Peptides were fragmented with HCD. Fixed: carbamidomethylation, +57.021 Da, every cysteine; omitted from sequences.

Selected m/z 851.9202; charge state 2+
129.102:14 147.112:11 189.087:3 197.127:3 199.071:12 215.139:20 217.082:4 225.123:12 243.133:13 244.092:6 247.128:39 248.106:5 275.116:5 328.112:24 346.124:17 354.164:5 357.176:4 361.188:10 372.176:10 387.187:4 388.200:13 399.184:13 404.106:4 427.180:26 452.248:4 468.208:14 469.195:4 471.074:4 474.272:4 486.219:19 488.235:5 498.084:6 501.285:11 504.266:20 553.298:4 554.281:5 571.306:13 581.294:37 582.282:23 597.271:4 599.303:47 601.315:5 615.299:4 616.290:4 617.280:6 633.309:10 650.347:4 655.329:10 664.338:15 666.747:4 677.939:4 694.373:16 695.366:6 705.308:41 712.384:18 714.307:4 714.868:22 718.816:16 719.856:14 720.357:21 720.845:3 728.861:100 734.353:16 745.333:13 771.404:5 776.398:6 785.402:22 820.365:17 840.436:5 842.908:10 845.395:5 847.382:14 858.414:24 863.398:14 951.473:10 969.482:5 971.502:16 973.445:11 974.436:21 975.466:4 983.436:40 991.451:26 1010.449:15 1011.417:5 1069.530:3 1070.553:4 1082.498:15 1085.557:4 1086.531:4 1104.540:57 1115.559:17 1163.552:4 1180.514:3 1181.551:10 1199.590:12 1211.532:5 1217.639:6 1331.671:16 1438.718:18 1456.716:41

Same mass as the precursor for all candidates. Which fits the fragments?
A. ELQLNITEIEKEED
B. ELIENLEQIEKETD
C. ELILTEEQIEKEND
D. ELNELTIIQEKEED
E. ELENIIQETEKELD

Choice E, ELENIIQETEKELD.

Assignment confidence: 0.99
Assigned peaks: 247.128 -> y2 | 504.266 -> y4 | 633.309 -> y5 | 734.353 -> y6 | 863.398 -> y7 | 991.451 -> y8 | 1104.540 -> y9 | 1331.671 -> y11 | 243.133 -> b2 | 372.176 -> b3 | 486.219 -> b4 | 599.303 -> b5 | 712.384 -> b6 | 840.436 -> b7 | 969.482 -> b8 | 1199.590 -> b10 | 664.338 -> b11++ | 1456.716 -> b12 | 728.861 -> b12++ | 785.402 -> b13++ | 615.299 -> y5-H2O | 616.290 -> y5-NH3 | 845.395 -> y7-H2O | 973.445 -> y8-H2O | 974.436 -> y8-NH3 | 1086.531 -> y9-H2O | 225.123 -> b2-H2O | 354.164 -> b3-H2O | 468.208 -> b4-H2O | 469.195 -> b4-NH3 | 581.294 -> b5-H2O | 582.282 -> b5-NH3 | 694.373 -> b6-H2O | 695.366 -> b6-NH3 | 951.473 -> b8-H2O | 655.329 -> b11-H2O++ | 1438.718 -> b12-H2O | 719.856 -> b12-H2O++ | 776.398 -> b13-H2O++ | 215.139 -> a2 | 571.306 -> a5 | 842.908 -> precursor-H2O++ | 244.092 -> internal-EN | 357.176 -> internal-LEN | 387.187 -> internal-EKE | 488.235 -> internal-ETEK | 720.357 -> b12-H2O++ iso1